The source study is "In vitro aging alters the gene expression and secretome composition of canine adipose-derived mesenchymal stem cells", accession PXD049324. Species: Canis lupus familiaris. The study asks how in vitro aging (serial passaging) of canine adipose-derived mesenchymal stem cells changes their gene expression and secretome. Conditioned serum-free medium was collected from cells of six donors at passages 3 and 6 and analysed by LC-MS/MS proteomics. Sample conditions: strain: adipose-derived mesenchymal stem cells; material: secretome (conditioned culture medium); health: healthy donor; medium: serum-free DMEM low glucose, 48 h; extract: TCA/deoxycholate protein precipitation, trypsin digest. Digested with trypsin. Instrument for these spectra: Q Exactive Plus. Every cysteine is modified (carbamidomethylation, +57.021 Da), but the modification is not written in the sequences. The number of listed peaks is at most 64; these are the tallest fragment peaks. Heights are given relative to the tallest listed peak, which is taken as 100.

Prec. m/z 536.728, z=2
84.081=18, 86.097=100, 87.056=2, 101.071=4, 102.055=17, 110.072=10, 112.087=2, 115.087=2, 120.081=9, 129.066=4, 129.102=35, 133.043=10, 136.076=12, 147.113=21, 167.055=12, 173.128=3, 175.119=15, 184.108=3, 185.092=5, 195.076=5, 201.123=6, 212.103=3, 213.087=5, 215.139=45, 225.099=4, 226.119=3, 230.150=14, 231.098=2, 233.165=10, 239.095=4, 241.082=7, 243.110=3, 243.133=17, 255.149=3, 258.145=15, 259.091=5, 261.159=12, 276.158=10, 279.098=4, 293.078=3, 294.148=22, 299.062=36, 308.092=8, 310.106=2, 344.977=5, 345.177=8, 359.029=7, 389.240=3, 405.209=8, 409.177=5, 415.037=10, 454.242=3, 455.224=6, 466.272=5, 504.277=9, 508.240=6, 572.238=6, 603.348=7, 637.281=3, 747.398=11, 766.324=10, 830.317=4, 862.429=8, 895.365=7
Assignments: 147.113 = y1+, 294.148 = y2+, 409.177 = y3+, 572.238 = y4+, 830.317 = y6+, 243.133 = b2+, 129.102 = y1-H2O+, 230.150 = y2-CH4SO+, 345.177 = y3-CH4SO+, 508.240 = y4-CH4SO+, 637.281 = y5-CH4SO+, 766.324 = y6-CH4SO+, 895.365 = y7-CH4SO+, 215.139 = a2+, 84.081 = Imm-K-NH3, 86.097 = Imm-L/I, 102.055 = Imm-E, 136.076 = Imm-Y
What it could be: {"LEEEYDM(+15.99)K": 0.99}
Mods: oxidation on M7; Monoisotopic mass: 1071.4430 Da; Matched intensity: 53%; From protein: Serpin B6 (SERPINB6, A0A8C0T7M8); Residues: 296-303; Observed mass: 1071.441 Da; Stretches of unproven order: L1-E2
Likely interfering peptide: NPDGSVVTER [z=2] - 175.119 = y1+, 212.103 = b2+, 405.209 = y3+, 504.277 = y4+, 603.348 = y5+, 747.398 = y7+, 862.429 = y8+